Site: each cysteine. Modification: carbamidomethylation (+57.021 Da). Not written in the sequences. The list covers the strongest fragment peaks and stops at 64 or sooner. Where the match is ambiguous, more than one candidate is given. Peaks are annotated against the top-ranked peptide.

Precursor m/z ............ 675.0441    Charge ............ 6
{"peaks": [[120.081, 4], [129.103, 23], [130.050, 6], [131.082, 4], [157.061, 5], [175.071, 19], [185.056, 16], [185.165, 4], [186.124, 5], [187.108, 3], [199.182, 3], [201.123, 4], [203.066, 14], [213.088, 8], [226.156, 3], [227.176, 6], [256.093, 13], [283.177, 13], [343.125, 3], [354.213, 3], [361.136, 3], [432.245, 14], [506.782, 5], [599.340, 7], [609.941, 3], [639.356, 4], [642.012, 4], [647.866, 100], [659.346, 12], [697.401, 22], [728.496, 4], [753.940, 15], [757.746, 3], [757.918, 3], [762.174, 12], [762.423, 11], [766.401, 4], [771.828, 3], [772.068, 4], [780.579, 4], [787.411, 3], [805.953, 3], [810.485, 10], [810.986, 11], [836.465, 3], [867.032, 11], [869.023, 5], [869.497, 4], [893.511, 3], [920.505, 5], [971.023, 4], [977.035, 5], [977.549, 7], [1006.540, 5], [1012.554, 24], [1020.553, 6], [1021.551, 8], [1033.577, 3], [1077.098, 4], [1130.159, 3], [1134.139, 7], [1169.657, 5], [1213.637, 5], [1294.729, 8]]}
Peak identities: 647.866 is y12++, 1012.554 is y9, 697.401 is y13++, 175.071 is a2, 185.056 is b2-H2O, 753.940 is y14++, 432.245 is y12+++, 203.066 is b2, 283.177 is internal PGK, 256.093 is b3-H2O, 659.346 is y6, 810.986 is y15++ 13C, 867.032 is y16++, 810.485 is y15++, 1294.729 is y12, 599.340 is y11++, 227.176 is internal LL, 506.782 is y9++, 186.124 is internal GK, 1213.637 is b22++, 639.356 is y12-NH3++, 1130.159 is y21++, 787.411 is y7, 354.213 is internal KQP, 361.136 is b4, 226.156 is internal KP, 199.182 is internal LL-CO, 343.125 is b4-H2O
Top candidate: DSASNTDITIRDKLKQPAQMVLLIVPGKPKQPQRATS (prob. 90%)
Modified residues: none; Backbone bonds with an ion: 12 of 36; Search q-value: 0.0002; Organism: Trichoplusia ni; Neutral mass: 4044.221 Da

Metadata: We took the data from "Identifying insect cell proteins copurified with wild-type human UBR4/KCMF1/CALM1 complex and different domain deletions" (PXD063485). Origin (species): Trichoplusia ni. Conditions of this sample: strain: High Five cells; material: purified recombinant human UBR4/KCMF1/CALM1 complex with copurified insect proteins; extract: HisTrap affinity and size-exclusion purification. Protein digestion was performed with Asp-N. Instrument: Orbitrap Exploris 480; fragmentation: HCD.